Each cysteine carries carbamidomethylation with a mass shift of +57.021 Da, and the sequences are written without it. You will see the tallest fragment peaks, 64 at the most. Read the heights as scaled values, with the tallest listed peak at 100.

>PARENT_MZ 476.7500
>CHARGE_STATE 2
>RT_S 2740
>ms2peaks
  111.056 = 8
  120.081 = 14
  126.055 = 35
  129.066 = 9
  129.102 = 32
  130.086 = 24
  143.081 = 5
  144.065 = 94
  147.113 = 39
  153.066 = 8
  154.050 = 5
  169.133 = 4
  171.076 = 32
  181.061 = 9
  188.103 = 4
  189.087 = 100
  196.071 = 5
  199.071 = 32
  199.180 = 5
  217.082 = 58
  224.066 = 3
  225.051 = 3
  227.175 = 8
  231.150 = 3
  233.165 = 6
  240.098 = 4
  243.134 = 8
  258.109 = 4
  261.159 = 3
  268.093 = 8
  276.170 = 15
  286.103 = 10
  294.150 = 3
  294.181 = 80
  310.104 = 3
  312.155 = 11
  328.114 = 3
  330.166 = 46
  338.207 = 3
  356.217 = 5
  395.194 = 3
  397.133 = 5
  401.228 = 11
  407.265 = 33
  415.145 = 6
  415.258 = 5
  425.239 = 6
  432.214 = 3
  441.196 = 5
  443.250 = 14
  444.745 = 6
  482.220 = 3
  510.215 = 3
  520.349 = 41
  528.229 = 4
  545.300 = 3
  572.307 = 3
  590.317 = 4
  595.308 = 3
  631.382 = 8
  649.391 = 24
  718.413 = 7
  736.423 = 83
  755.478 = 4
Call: N(deam)TSELLFK
Reliability: 90%
Theoretical neutral mass: 951.4913 Da; Backbone bonds with an ion: 6 of 7; From protein: Oxidoreductase NAD-binding domain-containing protein 1 (OXNAD1, Q96HP4)
Fragment annotation:
- 147.113: y1
- 294.181: y2
- 407.265: y3
- 520.349: y4
- 649.391: y5
- 736.423: y6
- 217.082: b2
- 129.102: y1-H2O
- 130.086: y1-NH3
- 276.170: y2-H2O
- 631.382: y5-H2O
- 718.413: y6-H2O
- 199.071: b2-H2O
- 286.103: b3-H2O
- 415.145: b4-H2O
- 528.229: b5-H2O
- 189.087: a2
- 199.180: internal LL-CO
- 227.175: internal LL
- 233.165: internal LF-CO
- 243.134: internal EL
- 261.159: internal LF
- 312.155: internal SEL-H2O
- 330.166: internal SEL
- 338.207: internal ELL-H2O
- 356.217: internal ELL
- 443.250: internal SELL
- 120.081: imm F

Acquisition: The sample was sourced from Homo sapiens. Protease used: trypsin. The experiment used HCD for fragmentation.